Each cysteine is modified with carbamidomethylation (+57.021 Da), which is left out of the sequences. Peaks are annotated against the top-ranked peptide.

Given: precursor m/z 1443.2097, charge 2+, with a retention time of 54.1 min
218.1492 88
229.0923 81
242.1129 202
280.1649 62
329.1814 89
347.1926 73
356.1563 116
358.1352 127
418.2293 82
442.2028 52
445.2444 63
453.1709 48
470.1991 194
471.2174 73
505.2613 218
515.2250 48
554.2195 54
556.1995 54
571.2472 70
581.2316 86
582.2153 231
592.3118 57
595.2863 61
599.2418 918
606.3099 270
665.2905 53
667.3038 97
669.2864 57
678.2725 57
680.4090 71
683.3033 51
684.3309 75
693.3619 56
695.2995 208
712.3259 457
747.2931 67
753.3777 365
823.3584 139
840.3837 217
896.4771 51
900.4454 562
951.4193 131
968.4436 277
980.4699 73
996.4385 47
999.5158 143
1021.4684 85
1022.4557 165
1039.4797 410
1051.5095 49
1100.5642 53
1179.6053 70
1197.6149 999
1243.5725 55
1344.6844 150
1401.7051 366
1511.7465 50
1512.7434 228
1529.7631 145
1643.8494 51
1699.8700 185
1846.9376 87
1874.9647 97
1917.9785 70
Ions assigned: 218.1492 = y2 +AK; 347.1926 = y3 +E; 418.2293 = y4 +A; 505.2613 = y5 +S; 606.3099 = y6 +T; 753.3777 = y7 +F; 900.4454 = y8 +F; 999.5158 = y9 +V; 1100.5642 = y10 +T; 1197.6149 = y11 +P; 1344.6844 = y12 +F; 1401.7051 = y13 +G; 1529.7631 = y14 +Q; 1699.8700 = y16 +GI; 1846.9376 = y17 +F; 1917.9785 = y18 +A; 242.1129 = b2 +[Delta:H(2)C(2)]-SQ; 356.1563 = b3 +N; 470.1991 = b4 +N; 599.2418 = b5 +E; 712.3259 = b6 +L; 840.3837 = b7 +Q; 968.4436 = b8 +Q; 1039.4797 = b9 +A; 1243.5725 = b11 +FG; 329.1814 = y3-H2O; 1179.6053 = y11-H2O; 1511.7465 = y14-H2O; 1512.7434 = y14-NH3; 453.1709 = b4-NH3; 581.2316 = b5-H2O; 582.2153 = b5-NH3; 695.2995 = b6-NH3; 823.3584 = b7-NH3; 951.4193 = b8-NH3; 1021.4684 = b9-H2O; 1022.4557 = b9-NH3; 442.2028 = a4; 571.2472 = a5; 684.3309 = a6; 229.0923 = int NN; 358.1352 = int NNE; 445.2444 = int FPTV; 471.2174 = int NNEL; 592.3118 = int PTVFF; 693.3619 = int PTVFFT
Peptide: [Delta:H(2)C(2)]-SQNNELQQAFGIQGFPTVFFTSAEAK (0.85)
Calculated monoisotopic mass: 2884.4032 Da; Precursor error: +0.6 ppm; Species: Flavobacterium johnsoniae; Observed mass: 2884.405 Da

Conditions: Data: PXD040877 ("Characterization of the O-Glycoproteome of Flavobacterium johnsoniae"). Species sampled: Flavobacterium johnsoniae UW101. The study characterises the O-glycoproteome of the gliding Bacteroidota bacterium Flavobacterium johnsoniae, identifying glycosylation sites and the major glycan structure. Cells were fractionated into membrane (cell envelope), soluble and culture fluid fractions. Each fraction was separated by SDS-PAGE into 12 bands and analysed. The peptides come from proteins digested with trypsin. Instrument for these spectra: Orbitrap Fusion Lumos.